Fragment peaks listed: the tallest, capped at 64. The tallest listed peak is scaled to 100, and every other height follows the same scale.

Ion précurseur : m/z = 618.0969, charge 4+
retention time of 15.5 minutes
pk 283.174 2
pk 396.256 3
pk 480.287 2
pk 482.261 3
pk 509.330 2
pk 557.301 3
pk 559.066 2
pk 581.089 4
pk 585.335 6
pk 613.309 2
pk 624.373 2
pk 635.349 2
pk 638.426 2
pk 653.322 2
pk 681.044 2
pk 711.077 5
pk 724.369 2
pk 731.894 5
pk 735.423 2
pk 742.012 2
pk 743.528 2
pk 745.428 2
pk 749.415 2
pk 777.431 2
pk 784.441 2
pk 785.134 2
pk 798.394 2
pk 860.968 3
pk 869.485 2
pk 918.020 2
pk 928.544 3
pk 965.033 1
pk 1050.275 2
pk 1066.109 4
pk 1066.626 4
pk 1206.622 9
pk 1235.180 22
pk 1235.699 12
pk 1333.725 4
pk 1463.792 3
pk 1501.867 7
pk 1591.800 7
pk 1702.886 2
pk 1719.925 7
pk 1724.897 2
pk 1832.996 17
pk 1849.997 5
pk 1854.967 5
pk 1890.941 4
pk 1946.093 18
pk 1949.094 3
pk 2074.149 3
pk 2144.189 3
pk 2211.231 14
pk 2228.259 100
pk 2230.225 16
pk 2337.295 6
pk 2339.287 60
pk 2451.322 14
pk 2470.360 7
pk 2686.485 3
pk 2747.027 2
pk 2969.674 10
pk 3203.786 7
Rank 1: (ac)-AQPGKILKEQKYDRQLRLWG
Estimated confidence: 90%
PTMs: acetylation on the N-terminus
Molecular formula: C112H181N33O30
Theoretical neutral mass: 2468.3652 Da
Error: -2.7 ppm
Share of listed intensity explained: 59%
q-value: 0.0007
Peak labels: 283.174 internal-PGK, 396.256 internal-PGKI, 711.077 y17+++, 731.894 y11++, 928.544 y7, 965.033 y15-NH3++, 1066.109 y17++, 1206.622 y9, 1235.180 precursor++, 1702.886 y13-NH3, 1719.925 y13, 1832.996 y14, 1946.093 y15, 2211.231 y18-NH3, 2228.259 y18, 2339.287 y19-NH3

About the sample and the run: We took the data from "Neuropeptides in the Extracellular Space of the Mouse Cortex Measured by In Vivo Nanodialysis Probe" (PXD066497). Sample source (organism): Mus musculus. A protease was not used on the sample before the peptides were measured. Which instrument? timsTOF Pro.